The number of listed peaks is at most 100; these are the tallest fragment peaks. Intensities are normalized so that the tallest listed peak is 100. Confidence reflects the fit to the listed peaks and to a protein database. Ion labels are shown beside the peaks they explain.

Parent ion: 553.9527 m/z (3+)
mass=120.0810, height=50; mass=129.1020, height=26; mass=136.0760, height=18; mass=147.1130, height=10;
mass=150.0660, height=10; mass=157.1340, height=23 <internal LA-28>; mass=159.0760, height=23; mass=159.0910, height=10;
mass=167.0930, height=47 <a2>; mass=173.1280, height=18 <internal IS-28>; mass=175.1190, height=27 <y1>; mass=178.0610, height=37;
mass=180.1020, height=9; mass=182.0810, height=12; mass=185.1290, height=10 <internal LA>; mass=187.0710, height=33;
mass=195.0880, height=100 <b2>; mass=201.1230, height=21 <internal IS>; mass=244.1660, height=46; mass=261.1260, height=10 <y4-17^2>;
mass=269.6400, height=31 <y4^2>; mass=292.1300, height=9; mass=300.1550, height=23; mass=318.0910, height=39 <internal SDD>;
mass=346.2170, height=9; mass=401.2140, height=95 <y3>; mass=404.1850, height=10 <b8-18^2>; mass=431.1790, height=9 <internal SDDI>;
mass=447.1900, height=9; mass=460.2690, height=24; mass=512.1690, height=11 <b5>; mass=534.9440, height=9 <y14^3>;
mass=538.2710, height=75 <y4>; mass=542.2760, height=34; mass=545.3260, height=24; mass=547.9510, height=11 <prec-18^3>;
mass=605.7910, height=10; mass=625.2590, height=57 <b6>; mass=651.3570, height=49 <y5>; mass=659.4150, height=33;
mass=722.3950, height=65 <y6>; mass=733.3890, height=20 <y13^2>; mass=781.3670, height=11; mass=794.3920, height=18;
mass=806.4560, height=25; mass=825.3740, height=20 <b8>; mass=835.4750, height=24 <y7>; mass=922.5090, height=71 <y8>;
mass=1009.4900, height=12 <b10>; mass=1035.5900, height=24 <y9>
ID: GHSDDIISLALHPER
Conf.: 99%
Other possibilities: none
Formula: C71H114N22O24 | Calculated mass: 1658.8376 Da | Explained intensity: 63% | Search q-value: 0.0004 | Protein's organism: Mus musculus | Measured neutral mass: 1658.836 Da | Order not shown by the fragments: S3-D5, P13-E14

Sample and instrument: Taxon: Mus musculus. Sample conditions: material: brain. Digestion was done with trypsin. Instrument | Q Exactive.